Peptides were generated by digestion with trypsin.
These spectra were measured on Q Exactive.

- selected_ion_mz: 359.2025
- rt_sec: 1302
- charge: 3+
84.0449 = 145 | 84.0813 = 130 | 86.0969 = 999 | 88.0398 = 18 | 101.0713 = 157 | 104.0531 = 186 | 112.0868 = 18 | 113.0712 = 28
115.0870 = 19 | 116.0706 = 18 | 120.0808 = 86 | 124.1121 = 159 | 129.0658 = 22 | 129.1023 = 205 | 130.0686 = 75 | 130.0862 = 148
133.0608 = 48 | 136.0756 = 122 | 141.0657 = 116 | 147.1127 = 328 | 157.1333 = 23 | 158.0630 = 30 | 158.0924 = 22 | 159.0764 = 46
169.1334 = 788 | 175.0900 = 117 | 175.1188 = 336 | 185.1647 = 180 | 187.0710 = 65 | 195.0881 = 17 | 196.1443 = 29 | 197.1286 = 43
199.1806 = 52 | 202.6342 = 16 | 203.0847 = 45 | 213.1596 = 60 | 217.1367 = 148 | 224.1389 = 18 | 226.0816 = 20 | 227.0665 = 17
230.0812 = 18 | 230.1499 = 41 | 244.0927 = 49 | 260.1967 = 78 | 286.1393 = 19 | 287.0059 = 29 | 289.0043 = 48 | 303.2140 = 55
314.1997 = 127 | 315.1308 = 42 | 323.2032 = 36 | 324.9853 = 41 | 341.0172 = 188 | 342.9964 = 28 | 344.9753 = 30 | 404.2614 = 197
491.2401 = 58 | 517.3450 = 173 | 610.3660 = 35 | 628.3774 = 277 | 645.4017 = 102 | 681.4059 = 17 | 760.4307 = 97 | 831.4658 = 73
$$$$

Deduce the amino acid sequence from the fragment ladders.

The precursor's neutral mass is 1074.586 Da, given m/z 359.2025 and charge 3+.

The y-ion series, read from the C-terminus, with a start of 19.018 (water plus a proton):
y1 175.1188: +156.1010 = R
y2 303.2140: +128.0952 = K
y3 404.2614: +101.0474 = T
y4 517.3450: +113.0836 = L/I
y5 645.4017: +128.0567 = Q
y6 760.4307: +115.0290 = D
y7 831.4658: +71.0351 = A
Beyond the last y ion, up to the whole peptide (MH+): 244.13 = tentatively F + P, or L/I + M, order unknown

So far the sequence reads {244.13}ADQLTKR, with masses in place of the unread parts. L stands for leucine or isoleucine, which have the same mass.

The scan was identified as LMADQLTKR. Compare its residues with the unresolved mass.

The gap of 244.13 is LM, calculated 244.125.
The whole peptide comes to 1074.586 Da, against 1074.586 measured.

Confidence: 99%
Peak annotations: immonium L/I at 86.10; y1+ at 175.12; y5-NH3+ at 628.38; y3+ at 404.26; immonium M at 104.05; y4+ at 517.35; immonium Q at 101.07; a2+ at 217.14; immonium Q-NH3 at 84.04; immonium K-NH3 at 84.08; y5-H2O++ at 314.20; internal-MA-CO at 175.09; y5+ at 645.40; y6+ at 760.43; y7+ at 831.47; internal-AD at 187.07; y2+ at 303.21; internal-DQ at 244.09; internal-AD-CO at 159.08; internal-MA at 203.08; internal-ADQ at 315.13; internal-TK at 230.15; y5++ at 323.20; y1-NH3+ at 158.09; immonium D at 88.04; immonium R-NH3 at 112.09; y3++ at 202.63